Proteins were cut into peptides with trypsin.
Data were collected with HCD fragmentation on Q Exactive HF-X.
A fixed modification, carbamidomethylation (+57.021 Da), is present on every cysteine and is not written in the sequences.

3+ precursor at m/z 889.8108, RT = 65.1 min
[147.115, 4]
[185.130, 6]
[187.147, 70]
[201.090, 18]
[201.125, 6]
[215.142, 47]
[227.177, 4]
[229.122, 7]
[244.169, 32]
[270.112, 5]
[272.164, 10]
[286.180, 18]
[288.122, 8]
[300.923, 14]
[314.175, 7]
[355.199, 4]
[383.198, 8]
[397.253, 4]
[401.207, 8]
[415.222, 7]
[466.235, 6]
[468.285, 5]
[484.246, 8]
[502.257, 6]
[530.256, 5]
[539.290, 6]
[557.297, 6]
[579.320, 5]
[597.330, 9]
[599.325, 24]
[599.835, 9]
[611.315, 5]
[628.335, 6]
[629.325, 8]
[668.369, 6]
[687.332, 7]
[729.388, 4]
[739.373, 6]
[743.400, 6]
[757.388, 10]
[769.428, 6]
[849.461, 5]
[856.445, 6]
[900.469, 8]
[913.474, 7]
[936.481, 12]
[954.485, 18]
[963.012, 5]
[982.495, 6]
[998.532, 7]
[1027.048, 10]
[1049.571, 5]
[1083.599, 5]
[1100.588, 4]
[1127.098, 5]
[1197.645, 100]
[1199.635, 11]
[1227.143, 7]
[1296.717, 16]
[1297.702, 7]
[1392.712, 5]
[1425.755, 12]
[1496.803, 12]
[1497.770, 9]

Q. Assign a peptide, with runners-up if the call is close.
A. TLAESLGAVESLAEVPSIMTHSSIPK [very strong, 99%]

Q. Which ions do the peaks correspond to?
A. y1 147.115, int LA 185.130, a2 187.147, int AE 201.090, int SL 201.125, b2 215.142, int VE 229.122, y2 244.169, int AES-H2O 270.112, int SLA 272.164, b3 286.180, int AES 288.122, int LAE 314.175, int LAES 401.207, b4 415.222, b5-H2O 484.246, b5 502.257, b6-H2O 597.330, y11++ 599.325, y6 668.369, b8 743.400, y7 769.428, y8 900.469, y17++ 913.474, y18++ 963.012, y19++ 998.532, y20++ 1027.048, y21++ 1083.599, y10 1100.588, y22++ 1127.098, y11 1197.645, y24++ 1227.143, y12 1296.717, y13 1425.755, y14 1496.803

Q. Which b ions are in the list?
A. b2, b3, b4, b5 and b8.

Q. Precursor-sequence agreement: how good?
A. Computed m/z 889.8018, giving +10.1 ppm error.

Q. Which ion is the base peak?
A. m/z 1197.645 is identified as y11, representing the last 11 residues (PSIMTHSSIPK), charge 1+.

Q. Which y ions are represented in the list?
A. y1, y2, y6, y7, y8, y10, y11, y12, y13, y14, y17, y18, y19, y20, y21, y22 and y24.